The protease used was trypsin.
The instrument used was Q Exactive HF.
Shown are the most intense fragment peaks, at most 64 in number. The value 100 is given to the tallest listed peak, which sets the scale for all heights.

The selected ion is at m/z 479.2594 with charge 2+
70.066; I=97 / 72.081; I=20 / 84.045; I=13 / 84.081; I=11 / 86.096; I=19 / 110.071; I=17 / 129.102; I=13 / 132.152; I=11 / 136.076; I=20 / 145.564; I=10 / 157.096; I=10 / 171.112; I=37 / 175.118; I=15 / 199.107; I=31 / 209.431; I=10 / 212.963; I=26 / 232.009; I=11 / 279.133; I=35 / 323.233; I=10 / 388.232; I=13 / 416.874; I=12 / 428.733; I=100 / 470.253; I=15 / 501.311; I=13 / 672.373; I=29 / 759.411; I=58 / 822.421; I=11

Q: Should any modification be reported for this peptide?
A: None to report.

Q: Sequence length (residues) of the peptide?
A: 9 amino acid residues.

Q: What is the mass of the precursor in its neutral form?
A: M = (m/z − 1.00728) × 2 = 956.504 Da.

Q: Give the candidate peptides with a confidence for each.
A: TPSGNLVNR
Est. probability: 99%
Runners-up: nothing close

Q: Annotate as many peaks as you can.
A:
70.07,imm P
72.08,imm V
86.10,imm L/I
171.11,a2
175.12,y1
199.11,b2
388.23,y3
428.73,y8++
470.25,precursor-H2O++
501.31,y4
672.37,y6
759.41,y7